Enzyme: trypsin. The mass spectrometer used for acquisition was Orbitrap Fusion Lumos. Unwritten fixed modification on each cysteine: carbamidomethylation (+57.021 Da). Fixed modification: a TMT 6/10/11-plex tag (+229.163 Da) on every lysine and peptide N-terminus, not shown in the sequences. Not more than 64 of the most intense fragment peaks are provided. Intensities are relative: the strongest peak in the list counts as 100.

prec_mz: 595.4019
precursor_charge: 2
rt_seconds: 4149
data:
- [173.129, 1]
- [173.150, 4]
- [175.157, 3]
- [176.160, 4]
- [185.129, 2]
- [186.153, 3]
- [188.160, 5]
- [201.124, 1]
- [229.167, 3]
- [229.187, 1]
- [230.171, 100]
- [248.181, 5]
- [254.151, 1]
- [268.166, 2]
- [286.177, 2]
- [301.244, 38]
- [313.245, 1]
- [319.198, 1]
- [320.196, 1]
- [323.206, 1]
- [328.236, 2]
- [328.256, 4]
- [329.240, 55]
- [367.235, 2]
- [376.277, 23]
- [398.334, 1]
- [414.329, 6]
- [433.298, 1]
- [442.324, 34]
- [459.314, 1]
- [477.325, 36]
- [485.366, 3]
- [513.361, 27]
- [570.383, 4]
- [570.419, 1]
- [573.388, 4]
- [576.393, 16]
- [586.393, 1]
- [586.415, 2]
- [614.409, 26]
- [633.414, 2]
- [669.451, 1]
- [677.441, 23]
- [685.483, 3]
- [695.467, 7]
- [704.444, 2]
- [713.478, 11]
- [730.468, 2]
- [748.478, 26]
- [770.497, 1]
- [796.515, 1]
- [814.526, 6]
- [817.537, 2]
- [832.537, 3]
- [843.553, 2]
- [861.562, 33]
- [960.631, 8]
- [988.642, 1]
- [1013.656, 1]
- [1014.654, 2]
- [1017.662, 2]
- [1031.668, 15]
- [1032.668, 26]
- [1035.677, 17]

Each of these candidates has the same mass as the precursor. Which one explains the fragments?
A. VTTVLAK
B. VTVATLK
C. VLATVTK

Which one? C, VLATVTK.

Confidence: very high, 99%
Fragment assignments: 376.277 y1; 477.325 y2; 576.393 y3; 677.441 y4; 748.478 y5; 861.562 y6; 329.240 b1; 442.324 b2; 513.361 b3; 614.409 b4; 713.478 b5; 814.526 b6; 459.314 y2-H2O; 730.468 y5-H2O; 843.553 y6-H2O; 695.467 b5-H2O; 796.515 b6-H2O; 301.244 a1; 414.329 a2; 485.366 a3; 586.415 a4; 685.483 a5; 586.393 prec-H2O++; 173.129 int TV-CO; 185.129 int LA; 201.124 int TV; 268.166 int LAT-H2O; 286.177 int LAT; 230.171 whole tag